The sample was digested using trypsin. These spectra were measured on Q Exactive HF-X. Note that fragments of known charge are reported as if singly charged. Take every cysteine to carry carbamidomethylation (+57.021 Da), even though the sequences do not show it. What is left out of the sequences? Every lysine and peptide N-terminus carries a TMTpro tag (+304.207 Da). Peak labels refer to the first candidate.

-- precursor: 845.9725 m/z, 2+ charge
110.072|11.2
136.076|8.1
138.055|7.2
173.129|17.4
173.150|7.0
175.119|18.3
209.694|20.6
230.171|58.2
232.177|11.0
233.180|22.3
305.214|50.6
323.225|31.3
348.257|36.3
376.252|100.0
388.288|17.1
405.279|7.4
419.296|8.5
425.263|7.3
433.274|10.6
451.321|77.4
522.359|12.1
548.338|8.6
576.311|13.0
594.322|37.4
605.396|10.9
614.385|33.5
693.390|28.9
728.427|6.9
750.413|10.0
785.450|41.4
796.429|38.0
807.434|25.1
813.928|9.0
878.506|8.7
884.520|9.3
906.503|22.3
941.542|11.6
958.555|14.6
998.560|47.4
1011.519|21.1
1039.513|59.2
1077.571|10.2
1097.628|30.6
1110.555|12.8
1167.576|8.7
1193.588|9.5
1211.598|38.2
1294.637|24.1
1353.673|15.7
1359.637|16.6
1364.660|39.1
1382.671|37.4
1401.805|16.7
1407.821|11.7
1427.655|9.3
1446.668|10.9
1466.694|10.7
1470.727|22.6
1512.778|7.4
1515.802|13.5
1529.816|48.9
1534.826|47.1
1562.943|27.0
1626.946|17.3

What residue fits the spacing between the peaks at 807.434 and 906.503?
gap=99.069; residue=valine (V); residue mass=99.068

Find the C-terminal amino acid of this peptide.
K, that is, lysine.

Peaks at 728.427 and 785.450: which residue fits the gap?
It works out to 57.023, which fits glycine (G) (residue mass 57.021).

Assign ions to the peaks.
y1 +K 451.321, y2 +Y 614.385, y3 +N 728.427, y4 +G 785.450, y5 +V 884.520, y6 +G 941.542, y7 +G 998.560, y8 +V 1097.628, b1 +A 376.252, b2 +W(+31.99) 594.322, b3 +V 693.390, b4 +G 750.413, b5 +G 807.434, b6 +V 906.503, b8 +GN 1077.571, b2-H2O 576.311, a1 348.257, a6 878.506, imm Y 136.076, tag ion 305.214

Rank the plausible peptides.
AW(+31.99)VGGVGNYK
Match confidence: good

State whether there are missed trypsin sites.
None.

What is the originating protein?
Branched-chain-amino-acid aminotransferase, mitochondrial (BCAT2, O15382), residues 220 to 229.

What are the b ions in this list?
b1, b2, b3, b4, b5, b6 and b8.